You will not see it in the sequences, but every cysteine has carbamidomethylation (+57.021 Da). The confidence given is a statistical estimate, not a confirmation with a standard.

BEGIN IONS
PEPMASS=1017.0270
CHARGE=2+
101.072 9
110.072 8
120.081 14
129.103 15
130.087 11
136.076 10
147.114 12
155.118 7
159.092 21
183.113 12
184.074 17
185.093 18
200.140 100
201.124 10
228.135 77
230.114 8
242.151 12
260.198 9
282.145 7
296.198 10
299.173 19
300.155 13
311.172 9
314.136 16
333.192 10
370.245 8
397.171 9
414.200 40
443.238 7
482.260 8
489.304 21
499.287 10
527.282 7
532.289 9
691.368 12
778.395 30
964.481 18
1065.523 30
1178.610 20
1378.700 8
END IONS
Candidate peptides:
1. NIADLQSLITWSSDTQIK (high)
PTMs: none; Chemical formula: C89H145N23O31; Mass error: -4.0 ppm; Matched intensity: 78%; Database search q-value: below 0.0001; Species: Neurospora crassa; Neutral mass: 2032.039 Da; Stretches of unproven order: N1-I2, Q6-L8, S13-D14, T15-Q16
Peak annotations: [(101.072, "Q immonium"), (129.103, "y1-H2O+"), (130.087, "y1-NH3+"), (147.114, "y1+"), (159.092, "W immonium"), (183.113, "int SL-H2O"), (200.140, "a2+"), (201.124, "int SL"), (228.135, "b2+"), (230.114, "int TQ"), (242.151, "int LQ"), (260.198, "y2+"), (282.145, "b3-NH3+"), (299.173, "b3+"), (300.155, "int IAD"), (370.245, "y3-H2O+"), (397.171, "b4-NH3+"), (414.200, "b4+"), (489.304, "y4+"), (499.287, "a5+"), (527.282, "b5+"), (691.368, "y6+"), (778.395, "y7+"), (964.481, "y8+"), (1065.523, "y9+"), (1178.610, "y10+")]

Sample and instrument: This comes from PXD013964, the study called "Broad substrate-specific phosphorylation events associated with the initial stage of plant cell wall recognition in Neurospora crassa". The sample comes from Neurospora crassa. Recorded for this sample: strain: FGSC 2489; genotype: wild type; medium: Vogel's salts, pre-grown on 2% sucrose; treatment: D-xylose; dose: 2 mM; time: 2 minute. Proteins were cut into peptides with trypsin. Data acquired on Q Exactive.